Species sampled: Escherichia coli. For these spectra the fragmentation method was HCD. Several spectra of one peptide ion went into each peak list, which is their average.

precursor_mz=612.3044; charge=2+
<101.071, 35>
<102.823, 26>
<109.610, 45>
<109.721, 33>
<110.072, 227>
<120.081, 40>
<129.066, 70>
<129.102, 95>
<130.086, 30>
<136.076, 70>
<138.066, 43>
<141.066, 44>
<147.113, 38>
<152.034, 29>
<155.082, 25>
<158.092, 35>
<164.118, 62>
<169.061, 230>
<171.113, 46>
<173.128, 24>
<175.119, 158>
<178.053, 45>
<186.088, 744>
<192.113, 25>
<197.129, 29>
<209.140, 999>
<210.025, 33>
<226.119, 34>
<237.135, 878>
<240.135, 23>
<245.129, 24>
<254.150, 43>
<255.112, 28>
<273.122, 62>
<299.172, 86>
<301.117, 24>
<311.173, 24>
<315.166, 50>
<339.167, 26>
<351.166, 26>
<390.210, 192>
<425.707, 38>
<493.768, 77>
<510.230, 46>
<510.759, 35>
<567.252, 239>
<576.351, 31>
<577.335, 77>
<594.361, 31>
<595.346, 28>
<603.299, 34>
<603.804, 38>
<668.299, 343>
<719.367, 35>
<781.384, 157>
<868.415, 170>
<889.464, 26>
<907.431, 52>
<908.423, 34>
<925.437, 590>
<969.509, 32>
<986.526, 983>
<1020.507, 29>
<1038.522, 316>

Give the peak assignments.
175.119 y1 +R, 510.230 y4 +GYD, 567.252 y5 +G, 668.299 y6 +T, 781.384 y7 +L, 868.415 y8 +S, 925.437 y9 +G, 1038.522 y10 +L, 186.088 b2 +GQ, 299.172 b3 +L, 273.122 y2-NH3, 425.707 y8-H2O^2, 907.431 y9-H2O, 1020.507 y10-H2O, 510.759 y10-H2O^2, 169.061 b2-NH3, 339.167 b4-NH3, 158.092 a2, 603.299 precursor-H2O^2, 171.113 int(LG), 101.071 imm. Q, 136.076 imm. Y, 603.804 precursor-H2O^2 M+1, 908.423 y9-H2O M+1

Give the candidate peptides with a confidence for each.
GQLGSLTGGYDR (99%)

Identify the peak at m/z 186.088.
The annotation at m/z 186.088 is b2, which stands for the first 2 residues (GQ), charge 1+.

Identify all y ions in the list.
y1, y4, y5, y6, y7, y8, y9 and y10.

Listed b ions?
b2 and b3.